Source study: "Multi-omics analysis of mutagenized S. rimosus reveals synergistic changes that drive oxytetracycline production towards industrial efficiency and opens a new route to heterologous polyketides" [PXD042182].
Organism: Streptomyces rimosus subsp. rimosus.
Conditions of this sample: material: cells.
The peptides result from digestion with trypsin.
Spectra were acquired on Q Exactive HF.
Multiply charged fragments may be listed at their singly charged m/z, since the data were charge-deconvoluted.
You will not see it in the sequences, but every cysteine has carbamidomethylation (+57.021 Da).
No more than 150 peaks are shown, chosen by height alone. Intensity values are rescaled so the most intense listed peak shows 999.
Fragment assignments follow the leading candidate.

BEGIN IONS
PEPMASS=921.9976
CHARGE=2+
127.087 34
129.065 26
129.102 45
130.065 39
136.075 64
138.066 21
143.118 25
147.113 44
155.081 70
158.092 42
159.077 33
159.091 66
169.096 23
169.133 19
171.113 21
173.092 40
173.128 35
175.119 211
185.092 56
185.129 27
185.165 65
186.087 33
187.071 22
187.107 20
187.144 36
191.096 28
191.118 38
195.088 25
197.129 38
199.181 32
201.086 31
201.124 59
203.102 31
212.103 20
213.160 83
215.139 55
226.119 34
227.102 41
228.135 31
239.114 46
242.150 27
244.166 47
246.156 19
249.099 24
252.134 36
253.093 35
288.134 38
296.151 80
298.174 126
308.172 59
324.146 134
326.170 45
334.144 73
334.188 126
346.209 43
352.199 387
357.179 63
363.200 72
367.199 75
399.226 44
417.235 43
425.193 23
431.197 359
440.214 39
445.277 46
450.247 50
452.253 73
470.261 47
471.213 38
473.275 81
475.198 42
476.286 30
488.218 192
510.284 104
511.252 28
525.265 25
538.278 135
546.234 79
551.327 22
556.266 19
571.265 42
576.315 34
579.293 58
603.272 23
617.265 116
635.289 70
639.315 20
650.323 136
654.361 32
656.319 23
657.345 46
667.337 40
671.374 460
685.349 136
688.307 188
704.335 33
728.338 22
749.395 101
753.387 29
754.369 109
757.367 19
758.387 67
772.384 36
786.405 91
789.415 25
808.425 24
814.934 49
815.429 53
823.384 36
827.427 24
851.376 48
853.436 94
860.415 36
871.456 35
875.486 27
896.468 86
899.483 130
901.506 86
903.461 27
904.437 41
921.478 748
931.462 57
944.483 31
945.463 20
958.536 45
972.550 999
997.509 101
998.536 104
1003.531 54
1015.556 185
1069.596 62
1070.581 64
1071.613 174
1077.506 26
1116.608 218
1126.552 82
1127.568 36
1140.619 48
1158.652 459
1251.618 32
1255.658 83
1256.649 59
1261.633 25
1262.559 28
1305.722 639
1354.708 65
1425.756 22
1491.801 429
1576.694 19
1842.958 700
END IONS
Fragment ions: 175.119: y1 +R; 576.315: y5; 972.550: y9; 1071.613: y10 +V; 1158.652: y11 +S; 1305.722: y12 +F; 1491.801: y13 +W; 814.934: y14^2 +H; 215.139: b2 +LT; 352.199: b3 +H; 538.278: b4 +W; 685.349: b5 +F; 772.384: b6 +S; 871.456: b7 +V; 158.092: y1-NH3; 197.129: b2-H2O; 334.188: b3-H2O; 667.337: b5-H2O; 754.369: b6-H2O; 853.436: b7-H2O; 187.144: a2; 510.284: a4; 298.174: PSL internal; 425.193: THW internal; 471.213: HWF internal; 159.091: imm W; 815.429: y14^2 13C
Proposed peptide: LTHWFSVPSLVTTAQR [confident, 99%]
PTMs: none | Matched intensity: 36% | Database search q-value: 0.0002 | Organism: Streptomyces rimosus | Order taken from the database: L1-T2, P8-V11, T12-Q15